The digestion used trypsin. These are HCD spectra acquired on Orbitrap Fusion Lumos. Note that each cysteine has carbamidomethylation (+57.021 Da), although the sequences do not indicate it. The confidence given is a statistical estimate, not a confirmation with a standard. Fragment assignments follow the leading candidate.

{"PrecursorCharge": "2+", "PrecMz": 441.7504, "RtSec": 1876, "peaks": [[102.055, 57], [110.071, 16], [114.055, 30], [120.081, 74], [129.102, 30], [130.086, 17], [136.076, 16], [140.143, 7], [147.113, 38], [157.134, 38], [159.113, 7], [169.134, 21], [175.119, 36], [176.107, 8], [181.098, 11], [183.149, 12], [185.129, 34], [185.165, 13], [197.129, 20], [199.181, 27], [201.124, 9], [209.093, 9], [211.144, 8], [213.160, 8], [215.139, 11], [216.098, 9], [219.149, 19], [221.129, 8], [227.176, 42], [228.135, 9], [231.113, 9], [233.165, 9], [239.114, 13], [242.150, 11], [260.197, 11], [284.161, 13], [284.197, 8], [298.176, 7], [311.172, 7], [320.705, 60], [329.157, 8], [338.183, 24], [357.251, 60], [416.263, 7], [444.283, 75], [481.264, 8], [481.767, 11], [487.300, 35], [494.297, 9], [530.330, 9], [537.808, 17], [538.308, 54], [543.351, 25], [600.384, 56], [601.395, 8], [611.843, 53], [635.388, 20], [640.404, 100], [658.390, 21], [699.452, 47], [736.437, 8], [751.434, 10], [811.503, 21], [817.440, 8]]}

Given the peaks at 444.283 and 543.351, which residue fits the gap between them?
The interval measures 99.068 and matches valine (V), residue mass 99.068.

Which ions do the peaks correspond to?
m/z 147.113: y1
m/z 260.197: y2
m/z 357.251: y3
m/z 444.283: y4
m/z 543.351: y5
m/z 640.404: y6
m/z 320.705: y6^2
m/z 114.055: b1
m/z 129.102: y1-H2O
m/z 130.086: y1-NH3
m/z 751.434: y7-H2O
m/z 284.161: PVS internal
m/z 298.176: SPL internal
m/z 494.297: PVSPL internal
m/z 102.055: imm(E)

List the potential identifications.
{"(ac)-AEPVSPLK": 0.99}

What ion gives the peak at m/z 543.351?
For m/z 543.351, the assignment is y5: the last 5 residues (VSPLK), charge 1+.

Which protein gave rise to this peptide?
Mitofusin-1 (MFN1, Q8IWA4), residues 2 to 9.

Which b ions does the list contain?
b1.

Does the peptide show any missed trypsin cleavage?
None were missed.